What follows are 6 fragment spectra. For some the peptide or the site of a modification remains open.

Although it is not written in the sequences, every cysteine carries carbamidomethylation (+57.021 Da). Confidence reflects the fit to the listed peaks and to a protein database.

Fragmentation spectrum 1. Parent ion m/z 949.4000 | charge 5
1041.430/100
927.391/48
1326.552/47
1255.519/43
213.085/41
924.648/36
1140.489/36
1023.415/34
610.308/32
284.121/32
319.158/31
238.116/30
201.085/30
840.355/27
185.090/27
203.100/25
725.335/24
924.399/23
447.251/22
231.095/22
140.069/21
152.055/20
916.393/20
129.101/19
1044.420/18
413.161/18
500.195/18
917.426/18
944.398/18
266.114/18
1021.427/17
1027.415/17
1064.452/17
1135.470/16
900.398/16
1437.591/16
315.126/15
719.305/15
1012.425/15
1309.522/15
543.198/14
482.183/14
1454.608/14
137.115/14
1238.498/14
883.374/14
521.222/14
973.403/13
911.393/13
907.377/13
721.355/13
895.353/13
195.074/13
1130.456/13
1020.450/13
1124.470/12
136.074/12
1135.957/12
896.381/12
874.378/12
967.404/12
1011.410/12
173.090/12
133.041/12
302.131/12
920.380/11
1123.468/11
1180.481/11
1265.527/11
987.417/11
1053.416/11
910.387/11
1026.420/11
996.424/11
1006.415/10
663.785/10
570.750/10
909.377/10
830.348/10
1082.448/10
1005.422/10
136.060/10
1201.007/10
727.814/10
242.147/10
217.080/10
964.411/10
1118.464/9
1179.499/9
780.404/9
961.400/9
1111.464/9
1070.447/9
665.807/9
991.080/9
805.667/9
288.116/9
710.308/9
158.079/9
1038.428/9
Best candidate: none found
Observed mass: 4741.964 Da

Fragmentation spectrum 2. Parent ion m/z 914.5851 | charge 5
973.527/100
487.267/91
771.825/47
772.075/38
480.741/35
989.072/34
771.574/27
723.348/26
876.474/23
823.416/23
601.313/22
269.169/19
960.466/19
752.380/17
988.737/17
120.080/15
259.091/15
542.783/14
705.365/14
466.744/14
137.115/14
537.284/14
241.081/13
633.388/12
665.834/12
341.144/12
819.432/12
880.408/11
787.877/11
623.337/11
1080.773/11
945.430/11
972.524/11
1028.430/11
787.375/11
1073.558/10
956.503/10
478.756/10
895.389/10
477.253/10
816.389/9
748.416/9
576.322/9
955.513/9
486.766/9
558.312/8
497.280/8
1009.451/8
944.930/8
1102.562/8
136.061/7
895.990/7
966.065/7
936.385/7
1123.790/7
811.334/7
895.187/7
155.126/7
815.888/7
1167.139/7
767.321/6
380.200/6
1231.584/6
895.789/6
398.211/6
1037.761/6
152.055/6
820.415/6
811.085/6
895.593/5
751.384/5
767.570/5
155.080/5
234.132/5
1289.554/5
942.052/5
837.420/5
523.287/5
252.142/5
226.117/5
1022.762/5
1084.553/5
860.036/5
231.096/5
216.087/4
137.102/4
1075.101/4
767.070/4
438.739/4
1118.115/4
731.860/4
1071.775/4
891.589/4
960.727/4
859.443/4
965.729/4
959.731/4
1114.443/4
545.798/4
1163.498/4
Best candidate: LLR[Label:13C(6)15N(4)]DDEAHLQEDQGEEECFHDCSAS[Phospho]FEEEPGADK[Label:13C(6)15N(2)]VENK[Label:13C(6)15N(2)] [tentative]; or LLR[Label:13C(6)15N(4)]DDEAHLQEDQGEEECFHDCS[Phospho]ASFEEEPGADK[Label:13C(6)15N(2)]VENK[Label:13C(6)15N(2)] [tentative]
Too few site-determining ions to place the modification firmly.
Observed mass: 4567.889 Da
Ion assignments, assuming the first: [(155.13, "y1"), (269.17, "y2"), (398.21, "y3"), (497.28, "y4"), (633.39, "y5"), (748.42, "y6"), (876.47, "y8"), (438.74, "y8 2+"), (973.53, "y9"), (487.27, "y9 2+"), (1102.56, "y10"), (623.34, "b5"), (752.38, "b6"), (823.42, "b7"), (960.47, "b8"), (480.74, "b8 2+"), (1073.56, "b9"), (537.28, "b9 2+"), (601.31, "b10 2+"), (665.83, "b11 2+"), (723.35, "b12 2+"), (787.38, "b13 2+"), (815.89, "b14 2+"), (880.41, "b15 2+"), (944.93, "b16 2+"), (1009.45, "b17 2+"), (942.05, "b23 3+"), (965.73, "b24 3+"), (137.12, "y1-H2O"), (252.14, "y2-NH3"), (380.20, "y3-H2O"), (859.44, "y8-NH3"), (955.51, "y9-H2O"), (956.50, "y9-NH3"), (478.76, "y9-NH3 2+"), (1084.55, "y10-H2O"), (542.78, "y10-H2O 2+"), (1114.44, "y19-NH3 2+"), (155.08, "int PG"), (226.12, "int PGA"), (231.10, "int EE-CO"), (241.08, "int EE-H2O"), (259.09, "int EE"), (341.14, "int PGAD"), (477.25, "int PGADK[Label:13C(6)15N(2)]"), (576.32, "int PGADK[Label:13C(6)15N(2)]V"), (120.08, "immonium F"), (787.88, "b13 2+ isotope"), (816.39, "b14 2+ isotope"), (945.43, "b16 2+ isotope"), (966.07, "b24 3+ isotope")]

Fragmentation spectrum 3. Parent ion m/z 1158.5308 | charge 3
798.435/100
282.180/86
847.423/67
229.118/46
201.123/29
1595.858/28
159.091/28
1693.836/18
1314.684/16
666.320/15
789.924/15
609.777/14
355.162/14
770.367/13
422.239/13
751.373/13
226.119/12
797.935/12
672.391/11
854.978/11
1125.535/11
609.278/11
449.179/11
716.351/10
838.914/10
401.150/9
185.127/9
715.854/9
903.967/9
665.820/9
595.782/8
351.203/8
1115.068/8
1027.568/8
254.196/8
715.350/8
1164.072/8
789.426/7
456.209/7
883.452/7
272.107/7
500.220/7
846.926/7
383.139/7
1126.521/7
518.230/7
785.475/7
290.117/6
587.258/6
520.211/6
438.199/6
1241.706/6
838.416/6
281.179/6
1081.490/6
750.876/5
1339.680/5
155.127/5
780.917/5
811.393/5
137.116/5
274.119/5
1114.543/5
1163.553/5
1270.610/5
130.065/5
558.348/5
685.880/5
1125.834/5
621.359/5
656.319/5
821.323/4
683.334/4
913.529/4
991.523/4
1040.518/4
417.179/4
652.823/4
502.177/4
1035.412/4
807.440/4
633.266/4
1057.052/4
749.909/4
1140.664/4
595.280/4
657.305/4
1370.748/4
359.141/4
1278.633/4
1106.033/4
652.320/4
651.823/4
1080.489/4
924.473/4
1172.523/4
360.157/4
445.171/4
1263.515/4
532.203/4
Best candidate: VEMGTSSQNDVDMSWIPQETLNQINK[Label:13C(6)15N(2)]AS[Phospho]PR[Label:13C(6)15N(4)] [confident]
Monoisotopic mass: 3472.5759 Da
Backbone bonds with an ion: 19 of 29
Observed mass: 3472.571 Da
Ion assignments: [(185.13, "y1"), (282.18, "y2"), (449.18, "y3"), (520.21, "y4"), (656.32, "y5"), (770.37, "y6"), (883.45, "y7"), (1125.54, "y9"), (1339.68, "y11"), (1693.84, "y14"), (847.42, "y14 2+"), (903.97, "y15 2+"), (1040.52, "y17 2+"), (1106.03, "y18 2+"), (1163.55, "y19 2+"), (1270.61, "y21 2+"), (229.12, "b2"), (360.16, "b3"), (417.18, "b4"), (518.23, "b5"), (1263.52, "b12"), (351.20, "y3-H3PO4"), (422.24, "y4-H3PO4"), (558.35, "y5-H3PO4"), (672.39, "y6-H3PO4"), (785.48, "y7-H3PO4"), (913.53, "y8-H3PO4"), (1027.57, "y9-H3PO4"), (1140.66, "y10-H3PO4"), (1241.71, "y11-H3PO4"), (621.36, "y11-H3PO4 2+"), (1370.75, "y12-H3PO4"), (685.88, "y12-H3PO4 2+"), (749.91, "y13-H3PO4 2+"), (1595.86, "y14-H3PO4"), (798.44, "y14-H3PO4 2+"), (838.42, "y14-H2O 2+"), (838.91, "y14-NH3 2+"), (854.98, "y15-H3PO4 2+"), (991.52, "y17-H3PO4 2+"), (1057.05, "y18-H3PO4 2+"), (1278.63, "y22-H3PO4 2+"), (500.22, "b5-H2O"), (587.26, "b6-H2O"), (201.12, "a2"), (226.12, "int PQ"), (272.11, "int MGT-H2O"), (274.12, "int SW"), (290.12, "int MGT"), (355.16, "int PQE"), (445.17, "int SQND"), (456.21, "int PQET"), (683.33, "int PQETLN"), (159.09, "immonium W"), (1126.52, "y9 isotope"), (1164.07, "y19 2+ isotope")]

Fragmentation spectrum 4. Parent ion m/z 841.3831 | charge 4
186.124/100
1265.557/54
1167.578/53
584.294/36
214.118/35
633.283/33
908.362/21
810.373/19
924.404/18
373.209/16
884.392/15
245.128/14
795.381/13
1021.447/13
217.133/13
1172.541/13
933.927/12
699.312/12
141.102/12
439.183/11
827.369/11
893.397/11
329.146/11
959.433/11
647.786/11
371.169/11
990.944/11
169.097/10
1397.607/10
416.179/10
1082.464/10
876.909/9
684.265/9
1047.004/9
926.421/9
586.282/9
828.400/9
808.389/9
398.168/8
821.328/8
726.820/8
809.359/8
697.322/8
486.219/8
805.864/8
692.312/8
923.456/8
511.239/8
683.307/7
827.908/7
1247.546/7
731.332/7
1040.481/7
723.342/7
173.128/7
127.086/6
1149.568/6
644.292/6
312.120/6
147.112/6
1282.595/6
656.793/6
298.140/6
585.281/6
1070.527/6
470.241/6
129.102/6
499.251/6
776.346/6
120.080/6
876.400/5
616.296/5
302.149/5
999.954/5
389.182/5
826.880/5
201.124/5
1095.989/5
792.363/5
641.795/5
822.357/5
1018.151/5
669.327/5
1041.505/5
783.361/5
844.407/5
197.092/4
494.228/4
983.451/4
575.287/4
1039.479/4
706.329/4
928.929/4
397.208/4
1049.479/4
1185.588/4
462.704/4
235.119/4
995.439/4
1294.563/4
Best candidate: NVDSLSAPHNHPPEDPFGSVPFISHSGS[Phospho]PEK [fairly confident]; or NVDSLSAPHNHPPEDPFGSVPFISHS[Phospho]GSPEK [doubtful]
Too few site-determining ions to place the modification firmly.
Monoisotopic mass: 3361.5041 Da
Backbone bonds with an ion: 16 of 30
Observed mass: 3361.503 Da
Ion assignments, assuming the first: [(147.11, "y1"), (373.21, "y3"), (684.27, "y6"), (821.33, "y7"), (908.36, "y8"), (1021.45, "y9"), (1265.56, "y11"), (633.28, "y11 2+"), (828.40, "y15 2+"), (876.91, "y16 2+"), (1095.99, "y20 2+"), (214.12, "b2"), (329.15, "b3"), (416.18, "b4"), (616.30, "b6"), (1172.54, "b11"), (499.25, "b14 3+"), (805.86, "b15 2+"), (999.95, "b19 2+"), (1049.48, "b20 2+"), (129.10, "y1-H2O"), (586.28, "y6-H3PO4"), (723.34, "y7-H3PO4"), (810.37, "y8-H3PO4"), (923.46, "y9-H3PO4"), (1070.53, "y10-H3PO4"), (1167.58, "y11-H3PO4"), (1247.55, "y11-H2O"), (584.29, "y11-H3PO4 2+"), (827.91, "y16-H3PO4 2+"), (1047.00, "y20-H3PO4 2+"), (197.09, "b2-NH3"), (312.12, "b3-NH3"), (398.17, "b4-H2O"), (669.33, "b7-H2O"), (990.94, "b19-H2O 2+"), (1040.48, "b20-H2O 2+"), (186.12, "a2"), (141.10, "int AP-CO"), (169.10, "int AP"), (173.13, "int SL-CO"), (201.12, "int SL"), (217.13, "int PF-CO"), (235.12, "int PH"), (245.13, "int PF"), (302.15, "int PFG"), (389.18, "int PFGS"), (439.18, "int PPED"), (486.22, "int PHNH"), (683.31, "int PPEDPF"), (120.08, "immonium F")]

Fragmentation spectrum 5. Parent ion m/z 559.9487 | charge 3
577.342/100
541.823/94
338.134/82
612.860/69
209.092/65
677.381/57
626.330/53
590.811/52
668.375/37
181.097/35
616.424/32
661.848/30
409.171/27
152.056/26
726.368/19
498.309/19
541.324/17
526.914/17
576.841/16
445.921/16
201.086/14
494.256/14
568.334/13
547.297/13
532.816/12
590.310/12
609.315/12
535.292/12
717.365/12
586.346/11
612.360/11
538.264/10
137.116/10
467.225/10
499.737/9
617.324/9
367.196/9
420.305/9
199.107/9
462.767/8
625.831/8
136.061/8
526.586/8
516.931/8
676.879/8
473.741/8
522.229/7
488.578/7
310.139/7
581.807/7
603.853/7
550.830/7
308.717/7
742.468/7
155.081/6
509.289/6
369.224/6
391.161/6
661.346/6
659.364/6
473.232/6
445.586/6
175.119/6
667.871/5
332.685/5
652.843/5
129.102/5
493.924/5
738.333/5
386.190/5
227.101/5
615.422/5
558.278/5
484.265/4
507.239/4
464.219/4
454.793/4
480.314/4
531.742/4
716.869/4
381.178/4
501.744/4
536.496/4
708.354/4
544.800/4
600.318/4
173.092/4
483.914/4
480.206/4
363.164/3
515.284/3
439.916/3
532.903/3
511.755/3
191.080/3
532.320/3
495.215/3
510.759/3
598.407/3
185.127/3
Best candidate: EPEAASSR[Label:13C(6)15N(4)]GS[Phospho]PVR[Label:13C(6)15N(4)]VK[Label:13C(6)15N(2)] [fairly confident]
Monoisotopic mass: 1676.8241 Da
Backbone bonds with an ion: 8 of 14
Observed mass: 1676.824 Da
Ion assignments: [(420.31, "y3"), (616.42, "y5"), (308.72, "y5 2+"), (547.30, "y9 2+"), (590.81, "y10 2+"), (626.33, "y11 2+"), (661.85, "y12 2+"), (726.37, "y13 2+"), (516.93, "y14 3+"), (227.10, "b2"), (137.12, "y1-H2O"), (742.47, "y7-H3PO4"), (454.79, "y8-H3PO4 2+"), (498.31, "y9-H3PO4 2+"), (541.82, "y10-H3PO4 2+"), (581.81, "y10-H2O 2+"), (577.34, "y11-H3PO4 2+"), (617.32, "y11-H2O 2+"), (612.86, "y12-H3PO4 2+"), (652.84, "y12-H2O 2+"), (677.38, "y13-H3PO4 2+"), (717.37, "y13-H2O 2+"), (209.09, "b2-H2O"), (338.13, "b3-H2O"), (409.17, "b4-H2O"), (480.21, "b5-H2O"), (199.11, "a2"), (173.09, "int EA-CO"), (201.09, "int EA")]

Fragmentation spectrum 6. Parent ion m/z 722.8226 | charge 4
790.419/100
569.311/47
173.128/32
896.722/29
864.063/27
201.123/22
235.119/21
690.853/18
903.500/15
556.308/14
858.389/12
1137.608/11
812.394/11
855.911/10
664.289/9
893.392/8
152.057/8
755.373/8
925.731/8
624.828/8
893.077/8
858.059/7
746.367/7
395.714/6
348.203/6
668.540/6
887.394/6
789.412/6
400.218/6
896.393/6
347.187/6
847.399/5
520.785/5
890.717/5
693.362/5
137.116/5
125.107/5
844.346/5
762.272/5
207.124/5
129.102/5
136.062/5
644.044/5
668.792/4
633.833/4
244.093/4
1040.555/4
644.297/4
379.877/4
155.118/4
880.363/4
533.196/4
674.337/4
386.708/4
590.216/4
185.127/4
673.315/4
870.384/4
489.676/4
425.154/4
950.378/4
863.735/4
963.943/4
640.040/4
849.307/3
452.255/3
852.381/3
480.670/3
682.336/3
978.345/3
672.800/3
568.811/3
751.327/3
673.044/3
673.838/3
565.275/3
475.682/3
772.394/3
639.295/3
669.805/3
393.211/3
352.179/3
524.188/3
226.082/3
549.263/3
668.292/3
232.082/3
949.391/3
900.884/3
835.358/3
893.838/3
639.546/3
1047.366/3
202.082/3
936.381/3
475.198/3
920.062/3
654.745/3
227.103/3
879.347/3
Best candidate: LSPER[Label:13C(6)15N(4)]SS[Phospho]DSESNENEPHLPHGVSQR[Label:13C(6)15N(4)] [doubtful]; or LSPER[Label:13C(6)15N(4)]S[Phospho]SDSESNENEPHLPHGVSQR[Label:13C(6)15N(4)] [doubtful]; or LSPER[Label:13C(6)15N(4)]SSDS[Phospho]ESNENEPHLPHGVSQR[Label:13C(6)15N(4)] [doubtful]; or LS[Phospho]PER[Label:13C(6)15N(4)]SSDSESNENEPHLPHGVSQR[Label:13C(6)15N(4)] [doubtful]
Too few site-determining ions to place the modification firmly.
Observed mass: 2887.261 Da
Ion assignments, assuming the first: [(185.13, "y1"), (400.22, "y3"), (556.31, "y5"), (693.36, "y6"), (347.19, "y6 2+"), (790.42, "y7"), (395.71, "y7 2+"), (903.50, "y8"), (452.26, "y8 2+"), (1040.56, "y9"), (520.79, "y9 2+"), (1137.61, "y10"), (569.31, "y10 2+"), (379.88, "y10 3+"), (633.83, "y11 2+"), (690.85, "y12 2+"), (755.37, "y13 2+"), (812.39, "y14 2+"), (855.91, "y15 2+"), (963.94, "y17 2+"), (896.72, "y23 3+"), (672.80, "y23 4+"), (925.73, "y24 3+"), (201.12, "b2"), (386.71, "y7-H2O 2+"), (624.83, "y11-H2O 2+"), (682.34, "y12-NH3 2+"), (746.37, "y13-H2O 2+"), (847.40, "y15-NH3 2+"), (173.13, "a2"), (202.08, "int SN"), (207.12, "int PH-CO"), (226.08, "int NE-H2O"), (227.10, "int PE"), (235.12, "int PH"), (244.09, "int NE"), (348.20, "int PHL"), (393.21, "int PER[Label:13C(6)15N(4)]"), (762.27, "int PER[Label:13C(6)15N(4)]SS[Phospho]D"), (673.04, "y23 4+ isotope")]

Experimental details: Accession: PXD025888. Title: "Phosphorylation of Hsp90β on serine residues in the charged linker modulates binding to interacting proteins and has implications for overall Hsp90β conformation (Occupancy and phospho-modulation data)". The sample under study is from Homo sapiens. Instrument | Orbitrap Fusion.